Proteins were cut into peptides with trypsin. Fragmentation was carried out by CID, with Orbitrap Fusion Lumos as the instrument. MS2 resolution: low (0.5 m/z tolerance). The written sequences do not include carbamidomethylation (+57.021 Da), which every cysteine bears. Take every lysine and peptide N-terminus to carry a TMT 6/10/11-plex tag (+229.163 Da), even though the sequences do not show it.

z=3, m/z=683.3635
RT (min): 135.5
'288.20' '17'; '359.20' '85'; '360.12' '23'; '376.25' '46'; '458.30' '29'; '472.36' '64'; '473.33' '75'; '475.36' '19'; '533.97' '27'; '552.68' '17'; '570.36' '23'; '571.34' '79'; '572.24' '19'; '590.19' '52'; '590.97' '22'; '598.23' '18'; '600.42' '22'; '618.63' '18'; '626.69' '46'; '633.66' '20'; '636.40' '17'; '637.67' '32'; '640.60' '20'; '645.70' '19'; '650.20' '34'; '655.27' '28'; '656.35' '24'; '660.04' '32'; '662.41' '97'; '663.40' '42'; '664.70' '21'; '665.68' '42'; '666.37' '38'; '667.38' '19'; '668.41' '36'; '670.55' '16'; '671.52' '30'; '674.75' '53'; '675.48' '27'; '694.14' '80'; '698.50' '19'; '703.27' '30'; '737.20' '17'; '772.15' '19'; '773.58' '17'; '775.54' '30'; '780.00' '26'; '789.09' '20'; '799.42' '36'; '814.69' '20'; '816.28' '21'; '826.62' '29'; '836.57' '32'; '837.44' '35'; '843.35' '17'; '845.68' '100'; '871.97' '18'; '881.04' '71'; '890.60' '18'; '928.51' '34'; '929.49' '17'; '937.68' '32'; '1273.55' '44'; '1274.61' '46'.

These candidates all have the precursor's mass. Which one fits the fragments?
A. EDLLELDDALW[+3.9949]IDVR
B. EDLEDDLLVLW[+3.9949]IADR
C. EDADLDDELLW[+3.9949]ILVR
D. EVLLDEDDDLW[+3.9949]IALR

D, i.e. EVLLDEDDDLW[+3.9949]IALR. Count of matched b and y ions: 3 for A, 4 for B, 4 for C and 12 for D.

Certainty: highly likely, 90%
Peak assignments: 288.20 is y2 +LR, 472.36 is y4 +IA, 662.41 is y5 +W[+3.9949], 775.54 is y6 +L, 890.60 is y7 +D, 458.30 is b2 +EV, 571.34 is b3 +L, 799.42 is b5 +LD, 928.51 is b6 +E, 1273.55 is b9 +DDD, 637.67 is b9 2+, 694.14 is b10 2+ +L, 789.09 is b11 2+ +W[+3.9949], 881.04 is b13 2+ +IA, 937.68 is b14 2+ +L, 780.00 is b11-H2O 2+, 871.97 is b13-H2O 2+, 359.20 is y3 or b1, 836.57 is b12-H2O 2+ or y14-H2O 2+, 845.68 is y14 2+ or b12 2+, 572.24 is b3 M+1, 663.40 is y5 M+1, 929.49 is b6 M+1